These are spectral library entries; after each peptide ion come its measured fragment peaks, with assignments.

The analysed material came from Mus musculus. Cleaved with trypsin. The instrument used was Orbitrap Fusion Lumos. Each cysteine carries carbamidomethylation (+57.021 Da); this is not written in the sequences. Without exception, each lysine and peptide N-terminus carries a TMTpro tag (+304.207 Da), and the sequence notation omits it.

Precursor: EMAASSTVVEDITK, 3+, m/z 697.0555
101.072, 124
102.055, 157 Imm-E
110.072, 590
120.081, 285
136.076, 284
153.067, 103
158.093, 117
159.092, 139
171.078, 162
175.120, 485
183.152, 118
201.125, 199
229.122, 117
230.170, 454
240.100, 161
262.086, 107
303.178, 444
305.216, 279 intact tag
318.673, 167
331.198, 140
331.698, 260
354.193, 328
397.708, 301
423.213, 162
434.255, 145 b1
451.321, 853 y1
473.739, 468
498.262, 117
501.349, 140
509.277, 116
533.330, 264
545.304, 177
546.318, 104
552.369, 901 y2
564.331, 474
565.327, 404
566.340, 195
635.343, 106
636.338, 694 b3
665.457, 148 y3
707.374, 922 b4
724.355, 166
746.498, 110
774.469, 138
780.480, 262 y4
794.409, 419 b5
821.407, 200
848.444, 183
860.434, 645
863.432, 263 b6-H2O
909.528, 222 y5
946.464, 111
961.535, 111
964.477, 750 b7-H2O
965.469, 132
975.456, 111
982.487, 299 b7
1163.574, 152
1219.610, 181
1221.611, 135
1231.631, 215
1236.644, 448
1237.634, 999
1239.649, 189
Est. probability: 99%

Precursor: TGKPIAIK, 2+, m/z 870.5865
104.053, 67
110.071, 61
173.150, 79
174.152, 91
230.171, 929
233.179, 76
269.869, 71
302.119, 103
305.217, 471 intact tag
320.126, 71
388.287, 268
406.263, 177 b1
418.301, 71
451.323, 999 y1
475.319, 86
550.393, 170
551.388, 265
564.403, 161 y2
566.301, 73
588.887, 95 b6^2
635.439, 218 y3
641.355, 103
682.432, 208
740.483, 64
783.482, 95
826.499, 77
845.580, 424 y5
852.502, 193
867.592, 190 a3
895.597, 507 b3
949.606, 78
950.642, 76
1021.654, 72
1071.619, 65
1077.721, 83
1105.720, 193 b5
1134.719, 69
1176.758, 227 b6
1289.853, 129 b7
1579.019, 97
1584.024, 271
1585.030, 416
1586.063, 278
Est. probability: 99%

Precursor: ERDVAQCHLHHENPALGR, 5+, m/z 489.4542
102.055, 72 Imm-E
110.072, 999 Imm-H
116.071, 19
141.103, 45 int(PA-CO)
158.093, 50 y1-NH3
169.098, 40 int(PA)
175.120, 112 y1
215.115, 56 y2-NH3
223.156, 18 int(HL-CO)
232.141, 78 y2
247.131, 27 int(HH-CO)
249.099, 19 int(HE-H2O)
251.151, 28 int(HL)
257.162, 71 y5^2
267.110, 30 int(HE)
275.126, 32 int(HH)
297.157, 64
328.200, 32 y3-NH3
345.226, 239 y3
353.201, 36 b3^2
363.142, 25 int(HEN-H2O)
381.153, 41 int(HEN)
402.734, 21 b4^2
415.719, 22
416.265, 172 y4
424.255, 21
424.887, 75
438.252, 46 b5^2
446.764, 19
454.980, 26
455.230, 20
472.235, 35
472.485, 32
483.491, 32
483.738, 31
502.280, 82 b6^2
508.269, 63
513.317, 240 y5
517.601, 34 b10^3
536.792, 33
553.956, 56
563.288, 31 b11^3
568.299, 73
582.295, 118 b7^2
605.317, 29
606.304, 33 b12^3
627.361, 43 y6
636.828, 134
638.640, 19
642.305, 18
644.319, 47 b13^3
644.650, 62 b13^3+i
650.826, 291 b8^2
693.369, 50
698.851, 18 b9-NH3^2
707.368, 160 b9^2
756.402, 41 y7
761.901, 56
767.377, 24
775.896, 68 b10^2
822.445, 19
823.439, 43
893.464, 22 y8
1163.586, 32 b7
Est. probability: 99%

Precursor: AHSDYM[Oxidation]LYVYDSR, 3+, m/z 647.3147
110.072, 697 Imm-H
136.076, 440 Imm-Y
158.096, 79 y1-NH3
159.093, 91
175.120, 410 y1
230.172, 204
235.120, 84
243.163, 134
245.126, 84 y2-NH3
257.161, 291 b2^2
257.652, 79
262.152, 863 y2
274.189, 173
291.540, 90
300.674, 132 b3^2
305.216, 225 intact tag
349.185, 266 b4-H2O^2
357.454, 77
358.190, 999 b4^2
376.254, 368 b1
415.259, 100
416.721, 135
425.726, 326
434.245, 131
439.724, 389 b5^2
451.322, 147
472.239, 107
481.242, 152
486.268, 104
513.239, 222 b6^2
513.322, 131 b2
521.819, 155
533.300, 101
534.324, 116
550.988, 95
620.139, 95
639.313, 189 y5
715.367, 200 b4
802.383, 397 y6
883.513, 95
889.512, 97
892.512, 170
897.517, 119
915.468, 291 y7
1137.614, 163
1139.634, 101
1237.608, 97
1616.877, 110
1627.900, 103
Est. probability: 99%